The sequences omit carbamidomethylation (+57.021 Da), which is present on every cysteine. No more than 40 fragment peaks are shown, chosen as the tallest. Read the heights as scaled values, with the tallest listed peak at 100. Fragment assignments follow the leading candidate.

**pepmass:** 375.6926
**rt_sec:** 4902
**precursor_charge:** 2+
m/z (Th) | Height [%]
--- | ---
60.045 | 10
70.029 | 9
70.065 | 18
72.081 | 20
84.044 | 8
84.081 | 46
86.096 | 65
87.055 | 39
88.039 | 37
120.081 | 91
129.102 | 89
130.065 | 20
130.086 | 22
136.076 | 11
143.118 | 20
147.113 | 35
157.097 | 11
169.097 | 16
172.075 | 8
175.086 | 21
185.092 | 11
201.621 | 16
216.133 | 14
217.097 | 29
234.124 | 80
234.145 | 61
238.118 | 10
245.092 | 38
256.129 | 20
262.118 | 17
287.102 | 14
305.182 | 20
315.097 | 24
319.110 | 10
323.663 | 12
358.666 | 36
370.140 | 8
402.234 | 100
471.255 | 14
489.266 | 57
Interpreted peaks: 60.045 -> Imm-S | 70.065 -> Imm-P | 84.081 -> Imm-K-NH3 | 87.055 -> a1 | 120.081 -> Imm-F | 129.102 -> y1-H2O | 130.086 -> y1-NH3 | 147.113 -> y1 | 157.097 -> int. SP-CO | 169.097 -> int. PA | 185.092 -> int. SP | 201.621 -> y4++ | 216.133 -> y2-H2O | 234.124 -> a2 | 234.145 -> y2 | 238.118 -> int. SPA-H2O | 245.092 -> b2-NH3 | 256.129 -> int. SPA | 262.118 -> b2 | 305.182 -> y3 | 402.234 -> y4 | 471.255 -> y5-H2O | 489.266 -> y5
Ranked matches: {"NFSPASK": "secure"}
Molecular formula: C33H51N9O11
Calculated mass: 749.3708 Da
Intensity explained: 70%
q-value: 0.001
Neutral mass: 749.371 Da

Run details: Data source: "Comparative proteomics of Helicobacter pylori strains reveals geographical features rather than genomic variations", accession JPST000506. Recorded for this sample: organism: Helicobacter pylori. Digestion was done with trypsin.